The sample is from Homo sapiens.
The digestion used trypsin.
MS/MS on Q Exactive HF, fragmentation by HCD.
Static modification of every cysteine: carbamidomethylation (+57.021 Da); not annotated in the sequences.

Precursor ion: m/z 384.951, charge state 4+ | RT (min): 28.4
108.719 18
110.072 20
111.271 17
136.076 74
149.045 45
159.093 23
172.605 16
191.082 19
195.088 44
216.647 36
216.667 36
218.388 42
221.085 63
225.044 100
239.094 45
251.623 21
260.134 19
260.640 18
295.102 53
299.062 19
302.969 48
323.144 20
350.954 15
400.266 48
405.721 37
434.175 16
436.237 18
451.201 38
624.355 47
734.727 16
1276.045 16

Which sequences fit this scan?
GHQQLYWSHPRK
How sure: almost certain
Other contenders: none in contention

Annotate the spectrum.
110.072: H immonium, 136.076: Y immonium, 159.093: W immonium, 195.088: b(2)+, 323.144: b(3)+, 400.266: y(3)+, 405.721: y(6)++, 434.175: b(4)-NH3+, 451.201: b(4)+, 624.355: y(5)+